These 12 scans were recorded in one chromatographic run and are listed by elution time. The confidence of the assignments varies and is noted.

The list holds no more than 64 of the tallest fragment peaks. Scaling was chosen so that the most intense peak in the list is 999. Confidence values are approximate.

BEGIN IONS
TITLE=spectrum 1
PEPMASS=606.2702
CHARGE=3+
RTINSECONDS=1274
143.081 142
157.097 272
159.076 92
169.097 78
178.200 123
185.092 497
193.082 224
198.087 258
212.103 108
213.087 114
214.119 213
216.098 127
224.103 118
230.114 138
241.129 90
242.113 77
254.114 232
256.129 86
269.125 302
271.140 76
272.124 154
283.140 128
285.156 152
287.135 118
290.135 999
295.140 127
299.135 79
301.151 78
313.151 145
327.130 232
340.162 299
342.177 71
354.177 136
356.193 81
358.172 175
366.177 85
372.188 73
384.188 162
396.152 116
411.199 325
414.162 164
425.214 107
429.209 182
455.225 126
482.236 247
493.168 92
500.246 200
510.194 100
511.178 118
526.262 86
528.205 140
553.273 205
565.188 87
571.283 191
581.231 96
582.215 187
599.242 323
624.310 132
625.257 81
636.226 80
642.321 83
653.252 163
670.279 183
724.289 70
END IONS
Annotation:
internal AA 143.081
internal PS-CO 157.097
internal AS 159.076
internal AP 169.097
internal PS 185.092
y2 193.082
b3-H2O 198.087
internal ASA-H2O 212.103
internal PD 213.087
internal AAA 214.119
b3 216.098
internal ASA 230.114
b4-H2O 269.125
y3-H2O 272.124
internal AAAA 285.156
b4 287.135
y3 290.135
internal ASAA 301.151
internal PDN 327.130
b5-H2O 340.162
b5 358.172
b6-H2O 411.199
internal PDNS 414.162
b6 429.209
b7-H2O 482.236
b7 500.246
internal PDNSN 528.205
b8-H2O 553.273
b8 571.283
internal PDNSNA 599.242
b9-H2O 624.310
b9 642.321
Leading candidate: GASAAAAAAPDNSNAASEPSS (confidence 90%)

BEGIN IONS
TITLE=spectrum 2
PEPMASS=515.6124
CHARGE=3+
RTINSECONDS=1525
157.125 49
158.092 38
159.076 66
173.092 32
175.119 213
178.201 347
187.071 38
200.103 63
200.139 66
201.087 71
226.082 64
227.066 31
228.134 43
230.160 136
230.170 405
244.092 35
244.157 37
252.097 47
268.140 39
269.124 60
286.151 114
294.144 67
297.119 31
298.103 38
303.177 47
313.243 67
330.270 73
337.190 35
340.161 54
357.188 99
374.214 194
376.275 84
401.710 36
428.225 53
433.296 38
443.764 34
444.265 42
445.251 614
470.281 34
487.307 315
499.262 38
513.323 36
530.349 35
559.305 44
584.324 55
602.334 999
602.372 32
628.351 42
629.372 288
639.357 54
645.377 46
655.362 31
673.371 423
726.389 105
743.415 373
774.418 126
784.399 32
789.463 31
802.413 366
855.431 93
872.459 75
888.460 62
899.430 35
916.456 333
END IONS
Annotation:
y1-NH3 158.092
internal DA-CO 159.076
internal AE-CO 173.092
y1 175.119
internal DA 187.071
internal AQ 200.103
internal NL-CO 200.139
internal AE 201.087
internal EN-H2O 226.082
internal NL 228.134
cleaved tag 230.170
internal EN 244.092
b2++ 244.157
y2-NH3 286.151
y2 303.177
a1 330.270
b4++ 337.190
y3-NH3 357.188
y3 374.214
b5++ 401.710
y4-NH3 428.225
y4 445.251
b2-NH3 470.281
b2 487.307
y5-NH3 499.262
b3-H2O 584.324
b3 602.334
y6 629.372
a4 645.377
b4-H2O 655.362
b4 673.371
y7-NH3 726.389
y7 743.415
a5 774.418
b5-H2O 784.399
b5 802.413
y8-NH3 855.431
y8 872.459
a6 888.460
b6-NH3 899.430
b6 916.456
Leading candidate: K[+229.1629]EDAENLAAAQR (confidence 80%) / [+229.1629]-KEDAENLAAAQR (confidence 15%)
The peaks do not settle the modification site.

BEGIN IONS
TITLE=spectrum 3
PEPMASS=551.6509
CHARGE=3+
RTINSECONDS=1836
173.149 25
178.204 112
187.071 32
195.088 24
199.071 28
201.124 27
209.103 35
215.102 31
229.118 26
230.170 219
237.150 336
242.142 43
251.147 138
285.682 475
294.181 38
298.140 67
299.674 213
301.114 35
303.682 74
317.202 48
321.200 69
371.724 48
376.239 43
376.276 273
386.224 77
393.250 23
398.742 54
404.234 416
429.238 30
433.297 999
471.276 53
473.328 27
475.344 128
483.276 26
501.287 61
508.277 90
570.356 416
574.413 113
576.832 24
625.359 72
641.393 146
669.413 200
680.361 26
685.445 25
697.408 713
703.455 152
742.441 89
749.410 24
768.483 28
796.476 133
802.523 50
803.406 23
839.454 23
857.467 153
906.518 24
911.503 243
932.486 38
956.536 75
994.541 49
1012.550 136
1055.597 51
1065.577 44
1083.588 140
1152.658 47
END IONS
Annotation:
internal HG 195.088
internal AH 209.103
internal VD 215.102
cleaved tag 230.170
y3++ 285.682
internal PPV 294.181
b1 317.202
y4++ 321.200
y5++ 371.724
a2 376.239
y1 376.276
b2-H2O 386.224
internal PPVV 393.250
b2 404.234
y6++ 429.238
y2 433.297
b3-H2O 483.276
b3 501.287
internal PPVVD 508.277
y3 570.356
y9++ 576.832
y10++ 625.359
y4 641.393
a5 669.413
b5 697.408
y5 742.441
a6 768.483
b6 796.476
y6-H2O 839.454
y6 857.467
b7 911.503
y7 956.536
b8-H2O 994.541
b8 1012.550
y8 1055.597
b9-H2O 1065.577
b9 1083.588
y9 1152.658
Leading candidate: [+229.1629]-SSPPVVDTAHGK[+229.1629] (confidence 99%)

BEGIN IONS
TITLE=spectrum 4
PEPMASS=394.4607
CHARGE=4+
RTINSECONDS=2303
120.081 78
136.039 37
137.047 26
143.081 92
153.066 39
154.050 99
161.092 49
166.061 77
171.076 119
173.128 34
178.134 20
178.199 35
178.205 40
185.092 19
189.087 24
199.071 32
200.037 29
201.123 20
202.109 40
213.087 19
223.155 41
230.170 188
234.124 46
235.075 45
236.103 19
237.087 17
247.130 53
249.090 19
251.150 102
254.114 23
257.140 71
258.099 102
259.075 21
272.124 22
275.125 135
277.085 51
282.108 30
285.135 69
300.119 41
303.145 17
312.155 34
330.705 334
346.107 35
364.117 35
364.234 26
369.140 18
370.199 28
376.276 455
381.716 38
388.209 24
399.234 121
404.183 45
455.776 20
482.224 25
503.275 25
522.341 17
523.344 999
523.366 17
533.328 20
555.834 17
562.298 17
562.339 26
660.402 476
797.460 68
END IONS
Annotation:
imm. F 120.081
a2 161.092
b2-H2O 171.076
internal SL-CO 173.128
b2 189.087
internal SL 201.123
internal IH-CO 223.155
cleaved tag 230.170
internal SM[+15.9949] 235.075
internal HH-CO 247.130
internal M[+15.9949]E-CO 249.090
internal IH 251.150
internal HF-CO 257.140
internal M[+15.9949]E-H2O 259.075
b3-CH4SO 272.124
internal HH 275.125
internal M[+15.9949]E 277.085
internal HF 285.135
y3++ 330.705
internal SM[+15.9949]E-H2O 346.107
internal SM[+15.9949]E 364.117
internal LIH 364.234
y1 376.276
internal IHH 388.209
y4++ 399.234
y5++ 455.776
y2 523.344
y7++ 555.834
y3 660.402
y4 797.460
Leading candidate: TSM[+15.9949]ESLIHHFK[+229.1629] (confidence 99%)

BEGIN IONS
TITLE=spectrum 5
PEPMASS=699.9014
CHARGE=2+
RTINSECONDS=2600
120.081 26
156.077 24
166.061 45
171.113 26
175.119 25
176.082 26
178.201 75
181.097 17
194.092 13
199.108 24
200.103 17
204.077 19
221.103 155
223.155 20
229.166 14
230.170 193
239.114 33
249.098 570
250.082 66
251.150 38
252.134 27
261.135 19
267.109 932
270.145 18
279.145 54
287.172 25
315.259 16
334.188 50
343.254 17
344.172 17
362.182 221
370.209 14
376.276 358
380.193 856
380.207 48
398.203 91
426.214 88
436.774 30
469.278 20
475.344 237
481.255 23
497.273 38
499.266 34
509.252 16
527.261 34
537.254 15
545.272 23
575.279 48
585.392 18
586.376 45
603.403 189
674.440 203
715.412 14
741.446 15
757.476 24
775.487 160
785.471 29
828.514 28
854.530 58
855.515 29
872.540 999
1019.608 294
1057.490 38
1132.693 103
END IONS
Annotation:
imm. F 120.081
internal PT-CO 171.113
internal PT-H2O 181.097
internal PT 199.108
internal AQ 200.103
internal HL-CO 223.155
cleaved tag 230.170
a2 239.114
b2-H2O 249.098
internal HL 251.150
internal PTA-H2O 252.134
b2 267.109
internal PTA 270.145
b3-H2O 362.182
y1 376.276
b3 380.193
internal PTAQ 398.203
y6++ 436.774
y2 475.344
internal PTAQV 497.273
a4 499.266
b4-H2O 509.252
b4 527.261
y3-H2O 585.392
y3-NH3 586.376
y3 603.403
y4 674.440
y5-H2O 757.476
y5 775.487
y6-H2O 854.530
y6-NH3 855.515
y6 872.540
y7 1019.608
y8 1132.693
Leading candidate: EHLFPTAQVK[+229.1629] (confidence 99%)

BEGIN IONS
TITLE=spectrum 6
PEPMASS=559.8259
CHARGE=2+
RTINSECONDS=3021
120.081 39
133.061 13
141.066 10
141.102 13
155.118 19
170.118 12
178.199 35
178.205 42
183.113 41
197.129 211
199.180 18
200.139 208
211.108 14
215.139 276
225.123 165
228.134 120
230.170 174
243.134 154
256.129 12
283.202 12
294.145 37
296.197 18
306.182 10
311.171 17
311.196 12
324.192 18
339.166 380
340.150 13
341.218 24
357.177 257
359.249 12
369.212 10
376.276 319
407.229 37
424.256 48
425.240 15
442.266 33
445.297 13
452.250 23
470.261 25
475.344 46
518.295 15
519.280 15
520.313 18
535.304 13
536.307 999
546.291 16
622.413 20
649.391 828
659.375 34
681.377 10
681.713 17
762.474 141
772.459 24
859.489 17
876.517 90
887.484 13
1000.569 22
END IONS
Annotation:
internal LN-CO 200.139
a2 215.139
b2-H2O 225.123
internal LN 228.134
cleaved tag 230.170
b2 243.134
b3-H2O 339.166
b3-NH3 340.150
internal LNI 341.218
b3 357.177
y1-NH3 359.249
y1 376.276
a4 442.266
b4-H2O 452.250
b4 470.261
y2-H2O 518.295
y2-NH3 519.280
y2 536.307
y3 649.391
y4 762.474
y5-NH3 859.489
y5 876.517
Leading candidate: ELNIIC[+57.0215]K[+229.1629] (confidence 99%)

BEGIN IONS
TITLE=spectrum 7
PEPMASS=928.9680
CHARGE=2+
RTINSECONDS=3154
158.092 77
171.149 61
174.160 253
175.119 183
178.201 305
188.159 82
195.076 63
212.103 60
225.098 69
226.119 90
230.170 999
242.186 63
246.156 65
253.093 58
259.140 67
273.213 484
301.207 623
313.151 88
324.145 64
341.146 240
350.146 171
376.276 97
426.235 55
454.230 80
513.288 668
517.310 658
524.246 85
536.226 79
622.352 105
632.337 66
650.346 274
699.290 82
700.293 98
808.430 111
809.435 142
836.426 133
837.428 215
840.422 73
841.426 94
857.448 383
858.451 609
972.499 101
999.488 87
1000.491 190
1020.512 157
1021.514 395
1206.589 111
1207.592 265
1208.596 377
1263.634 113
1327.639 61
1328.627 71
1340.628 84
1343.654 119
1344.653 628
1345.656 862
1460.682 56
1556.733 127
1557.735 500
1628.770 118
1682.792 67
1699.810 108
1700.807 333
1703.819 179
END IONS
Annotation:
y1-NH3 158.092
y1 175.119
cleaved tag 230.170
y2-NH3 259.140
a1 273.213
b1 301.207
internal PQD 341.146
internal PDH 350.146
internal PQDL 454.230
b3 513.288
y4 517.310
internal PDHW 536.226
a4 622.352
y5 632.337
b4 650.346
internal PDHWY 699.290
internal PDHWY 13C 700.293
a5 808.430
a5 13C 809.435
b5 836.426
b5 13C 837.428
y7-NH3 840.422
y7-NH3 13C 841.426
y7 857.448
y7 13C 858.451
b6 999.488
b6 13C 1000.491
y8 1020.512
y8 13C 1021.514
y9 1206.589
y9 13C 1207.592
y9 13C2 1208.596
y10 1343.654
y10 13C 1344.653
y10 13C2 1345.656
Leading candidate: [+229.1629]-APDHWYPQDLQTR via the M+1 peak (confidence 99%)

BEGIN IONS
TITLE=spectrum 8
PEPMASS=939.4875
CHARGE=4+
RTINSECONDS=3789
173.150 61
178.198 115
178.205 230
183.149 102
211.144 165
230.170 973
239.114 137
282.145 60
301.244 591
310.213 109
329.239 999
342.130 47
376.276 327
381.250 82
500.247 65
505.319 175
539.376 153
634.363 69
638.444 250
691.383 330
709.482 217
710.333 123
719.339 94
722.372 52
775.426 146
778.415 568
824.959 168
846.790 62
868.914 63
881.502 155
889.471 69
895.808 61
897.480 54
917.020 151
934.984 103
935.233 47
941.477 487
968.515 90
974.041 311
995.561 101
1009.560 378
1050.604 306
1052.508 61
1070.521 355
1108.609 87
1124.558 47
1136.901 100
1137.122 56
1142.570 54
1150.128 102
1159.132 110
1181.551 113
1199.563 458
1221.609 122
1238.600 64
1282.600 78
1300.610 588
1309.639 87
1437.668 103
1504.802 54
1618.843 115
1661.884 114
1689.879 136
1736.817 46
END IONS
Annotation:
internal PL-CO 183.149
internal PL 211.144
cleaved tag 230.170
internal TH 239.114
a1 301.244
internal PLV 310.213
b1 329.239
internal PED 342.130
y1 376.276
internal PLVA 381.250
internal DLRD 500.247
y2 505.319
b3 539.376
y3 634.363
b4 638.444
y4 691.383
b5 709.482
y10-H2O++ 710.333
y10++ 719.339
b12++ 775.426
y5 778.415
b13++ 824.959
y13++ 868.914
b14++ 881.502
b15++ 917.020
precursor-NH3++++ 934.984
precursor-NH3++++ 13C 935.233
y6 941.477
b16++ 974.041
b17++ 1009.560
b8 1050.604
y7-H2O 1052.508
y7 1070.521
b19++ 1108.609
y29+++ 1142.570
b20-H2O++ 1150.128
b20++ 1159.132
y8-H2O 1181.551
y8 1199.563
y9-H2O 1282.600
y9 1300.610
y10 1437.668
y13 1736.817
Leading candidate: [+229.1629]-VPLVAPEDLRDDVIANAPTTHTEEYSGEEK[+229.1629] via the M+1 peak (confidence 99%)

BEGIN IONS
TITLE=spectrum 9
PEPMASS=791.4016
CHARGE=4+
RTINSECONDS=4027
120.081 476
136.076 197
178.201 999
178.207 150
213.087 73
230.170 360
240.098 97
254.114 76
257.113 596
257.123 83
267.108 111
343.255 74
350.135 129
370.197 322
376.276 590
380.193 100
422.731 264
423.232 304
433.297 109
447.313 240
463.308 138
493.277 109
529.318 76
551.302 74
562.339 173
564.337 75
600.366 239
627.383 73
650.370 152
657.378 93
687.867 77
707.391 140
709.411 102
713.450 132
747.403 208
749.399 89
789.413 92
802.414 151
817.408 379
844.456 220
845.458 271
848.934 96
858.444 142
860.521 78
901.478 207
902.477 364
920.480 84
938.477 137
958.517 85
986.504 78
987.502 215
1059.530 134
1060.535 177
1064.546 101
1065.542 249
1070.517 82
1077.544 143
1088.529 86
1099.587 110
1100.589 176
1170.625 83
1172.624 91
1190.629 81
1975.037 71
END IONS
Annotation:
imm. F 120.081
imm. Y 136.076
cleaved tag 230.170
y1 376.276
y2 447.313
b3 551.302
y3 562.339
b4 650.370
b5 707.391
y4 709.411
y7 938.477
b9-H2O 1059.530
b9-H2O 13C 1060.535
b9 1077.544
b10-H2O 1172.624
b10 1190.629
Leading candidate: [+229.1629]-GYTVGPDASIILGQEQDSYGGDFDAK[+229.1629] via the M+1 peak (confidence 90%)

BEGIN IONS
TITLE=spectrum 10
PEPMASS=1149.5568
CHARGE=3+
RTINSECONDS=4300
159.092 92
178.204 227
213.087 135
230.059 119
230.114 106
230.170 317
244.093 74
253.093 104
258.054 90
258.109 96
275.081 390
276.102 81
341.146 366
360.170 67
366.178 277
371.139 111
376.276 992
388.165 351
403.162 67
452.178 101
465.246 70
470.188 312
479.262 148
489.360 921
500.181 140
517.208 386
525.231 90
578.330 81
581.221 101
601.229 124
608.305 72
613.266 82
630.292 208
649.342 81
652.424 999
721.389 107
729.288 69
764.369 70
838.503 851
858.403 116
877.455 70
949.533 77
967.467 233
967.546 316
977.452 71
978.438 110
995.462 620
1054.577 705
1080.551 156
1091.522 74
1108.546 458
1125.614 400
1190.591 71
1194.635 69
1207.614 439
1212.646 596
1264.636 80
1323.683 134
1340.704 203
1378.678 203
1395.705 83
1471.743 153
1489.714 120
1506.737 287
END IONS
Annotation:
imm. W 159.092
internal PD 213.087
internal QE-CO 230.114
cleaved tag 230.170
internal DQ 244.093
internal DH 253.093
b2-NH3 258.054
internal QE 258.109
b2 275.081
internal QPD 341.146
a3 360.170
internal IDH 366.178
b3-NH3 371.139
y1 376.276
b3 388.165
internal SEW 403.162
internal DHIV 465.246
internal PDQE 470.188
internal IIDH 479.262
y2 489.360
b4-NH3 500.181
b4 517.208
internal PDQEM 601.229
b5-NH3 613.266
b5 630.292
y3 652.424
internal PDQEMQ 729.288
y4 838.503
b7 858.403
y5-H2O 949.533
a8 967.467
y5 967.546
b8-H2O 977.452
b8-NH3 978.438
b8 995.462
y6 1054.577
a9 1080.551
b9-NH3 1091.522
b9 1108.546
y7 1125.614
b10-NH3 1190.591
y8-H2O 1194.635
b10 1207.614
y8 1212.646
b11 1264.636
y9-NH3 1323.683
y9 1340.704
b12 1378.678
y10 1471.743
b13-NH3 1489.714
b13 1506.737
Leading candidate: C[+57.0215]NLEIIDHIVGNQPDQEMQSASEWYLK[+229.1629] (confidence 99%)

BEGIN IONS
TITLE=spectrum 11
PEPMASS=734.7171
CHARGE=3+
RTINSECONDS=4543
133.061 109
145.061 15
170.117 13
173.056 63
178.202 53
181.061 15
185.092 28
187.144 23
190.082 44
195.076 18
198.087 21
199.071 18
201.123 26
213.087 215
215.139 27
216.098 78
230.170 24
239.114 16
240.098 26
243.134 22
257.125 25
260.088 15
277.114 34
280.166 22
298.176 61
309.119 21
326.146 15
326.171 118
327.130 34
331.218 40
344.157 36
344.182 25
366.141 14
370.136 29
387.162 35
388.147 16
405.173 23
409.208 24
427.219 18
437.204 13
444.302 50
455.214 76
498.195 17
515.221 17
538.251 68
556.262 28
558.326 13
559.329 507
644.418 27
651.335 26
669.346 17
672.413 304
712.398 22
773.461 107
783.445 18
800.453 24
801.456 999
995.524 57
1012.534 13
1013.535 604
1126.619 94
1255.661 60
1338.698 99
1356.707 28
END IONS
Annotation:
y1 133.061
internal SG 145.061
y2-NH3 173.056
internal PD-CO 185.092
internal TL-CO 187.144
y2 190.082
internal SQ-H2O 198.087
internal LS 201.123
internal PD 213.087
internal TL 215.139
internal SQ 216.098
cleaved tag 230.170
internal IE 243.134
internal QQ 257.125
y3-NH3 260.088
y3 277.114
internal SQQ-H2O 326.146
internal PDI 326.171
b1 331.218
internal SQQ 344.157
internal IET 344.182
y4-H2O 387.162
y4-NH3 388.147
y4 405.173
b2 444.302
internal DIEP 455.214
y5-H2O 515.221
internal PDIET 556.262
b3 559.329
a4 644.418
internal PDIETL 669.346
b4 672.413
a5 773.461
b5-H2O 783.445
b5 801.456
b7-H2O 995.524
b7 1013.535
b8 1126.619
b9 1255.661
b10-H2O 1338.698
b10 1356.707
Leading candidate: [+229.1629]-TIDIEPDIETLLSQQSGN (confidence 99%)

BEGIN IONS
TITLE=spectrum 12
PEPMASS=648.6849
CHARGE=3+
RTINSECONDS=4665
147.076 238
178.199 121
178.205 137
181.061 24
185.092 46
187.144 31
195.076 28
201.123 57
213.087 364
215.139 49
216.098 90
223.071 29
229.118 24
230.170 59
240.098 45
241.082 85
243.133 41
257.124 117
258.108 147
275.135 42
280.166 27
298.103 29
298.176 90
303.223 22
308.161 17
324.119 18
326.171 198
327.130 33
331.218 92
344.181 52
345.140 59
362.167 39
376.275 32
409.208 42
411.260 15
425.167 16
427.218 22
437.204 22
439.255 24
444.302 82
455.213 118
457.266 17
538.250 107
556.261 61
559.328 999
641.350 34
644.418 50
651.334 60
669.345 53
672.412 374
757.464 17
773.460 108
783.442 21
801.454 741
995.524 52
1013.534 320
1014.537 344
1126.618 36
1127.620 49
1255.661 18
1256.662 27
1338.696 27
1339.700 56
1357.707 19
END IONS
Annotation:
y1 147.076
internal PD-CO 185.092
internal TL-CO 187.144
internal LS 201.123
internal PD 213.087
internal TL 215.139
internal SQ 216.098
internal ID 229.118
cleaved tag 230.170
internal IE 243.133
y2-H2O 257.124
y2-NH3 258.108
y2 275.135
a1 303.223
internal PDI 326.171
b1 331.218
internal IET 344.181
y3-NH3 345.140
y3 362.167
b2 444.302
internal DIEP 455.213
internal IETL 457.266
internal PDIET 556.261
b3 559.328
a4 644.418
internal PDIETL 669.345
b4 672.412
a5 773.460
b5-H2O 783.442
b5 801.454
b7-H2O 995.524
b7 1013.534
b7 13C 1014.537
b8 1126.618
b8 13C 1127.620
b9 1255.661
b9 13C 1256.662
b10-H2O 1338.696
Leading candidate: [+229.1629]-TIDIEPDIETLLSQQ (confidence 99%)

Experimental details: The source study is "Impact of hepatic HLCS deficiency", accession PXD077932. The specimen is from Mus musculus. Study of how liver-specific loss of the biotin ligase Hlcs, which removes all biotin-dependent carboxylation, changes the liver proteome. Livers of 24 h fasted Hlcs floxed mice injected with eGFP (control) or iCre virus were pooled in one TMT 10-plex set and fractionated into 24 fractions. Sample conditions: run type: fraction series; material: liver; genotype: Hlcs floxed; time: 24 h fasted; tmt mix: eGFP-injected control and iCre-injected Hlcs liver knockout; fraction: 14. Digestion enzyme: trypsin. The spectra come from Orbitrap Fusion Lumos, and fragmentation was by HCD.